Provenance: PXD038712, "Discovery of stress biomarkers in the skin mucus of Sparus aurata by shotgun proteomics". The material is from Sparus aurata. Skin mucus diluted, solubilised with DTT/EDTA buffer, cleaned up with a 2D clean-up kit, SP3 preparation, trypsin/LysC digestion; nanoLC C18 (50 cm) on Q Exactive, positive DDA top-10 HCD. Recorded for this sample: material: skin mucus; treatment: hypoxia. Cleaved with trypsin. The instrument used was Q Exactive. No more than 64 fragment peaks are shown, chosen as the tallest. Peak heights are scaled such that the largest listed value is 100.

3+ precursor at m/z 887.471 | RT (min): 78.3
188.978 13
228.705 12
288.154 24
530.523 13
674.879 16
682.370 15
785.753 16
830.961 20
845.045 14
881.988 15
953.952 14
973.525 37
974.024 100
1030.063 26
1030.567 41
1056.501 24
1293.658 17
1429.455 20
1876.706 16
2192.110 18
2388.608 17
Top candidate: LTTNGDLPSTPVTNLEGASRPVPAPR
ID confidence: weak
Measured neutral mass: 2659.391 Da
Identified fragments: 682.370 [y13^2]; 830.961 [y16^2]; 973.525 [y19^2]; 1030.063 [y20^2]; 1030.567 [y20^2 iso1]